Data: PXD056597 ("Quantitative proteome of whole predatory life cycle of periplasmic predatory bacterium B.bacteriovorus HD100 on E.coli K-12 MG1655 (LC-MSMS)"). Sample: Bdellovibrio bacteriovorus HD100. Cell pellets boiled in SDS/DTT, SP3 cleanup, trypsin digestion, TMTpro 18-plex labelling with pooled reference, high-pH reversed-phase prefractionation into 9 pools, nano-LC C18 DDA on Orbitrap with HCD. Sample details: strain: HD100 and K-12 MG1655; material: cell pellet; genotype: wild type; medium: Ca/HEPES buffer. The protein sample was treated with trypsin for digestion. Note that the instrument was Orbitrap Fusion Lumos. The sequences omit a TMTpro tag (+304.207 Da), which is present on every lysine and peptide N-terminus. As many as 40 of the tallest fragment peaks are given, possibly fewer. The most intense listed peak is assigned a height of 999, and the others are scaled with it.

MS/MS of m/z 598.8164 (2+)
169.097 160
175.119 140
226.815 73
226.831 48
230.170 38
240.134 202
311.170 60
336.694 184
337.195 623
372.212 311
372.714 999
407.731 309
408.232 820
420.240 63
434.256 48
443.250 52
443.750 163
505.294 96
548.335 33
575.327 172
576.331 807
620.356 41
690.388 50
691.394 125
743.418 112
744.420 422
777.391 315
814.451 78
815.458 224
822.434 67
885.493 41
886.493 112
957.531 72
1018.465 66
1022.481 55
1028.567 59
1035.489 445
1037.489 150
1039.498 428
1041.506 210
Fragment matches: 175.12 y1 | 777.39 y7 | 420.24 b1 | 620.36 b3 | 691.39 b4 | 822.43 b5
First choice: DVTAMAER [good, 90%]
Mods: only the fixed ones; Theoretical neutral mass: 1195.6192 Da; Precursor mass error: -0.8 ppm; Bond coverage: 5 of 7; From protein: RNA polymerase sigma factor SigA (rpoD, Q6MR57); Observed mass: 1195.618 Da; Order not fixed by the main ion series: V2-T3, A6-E7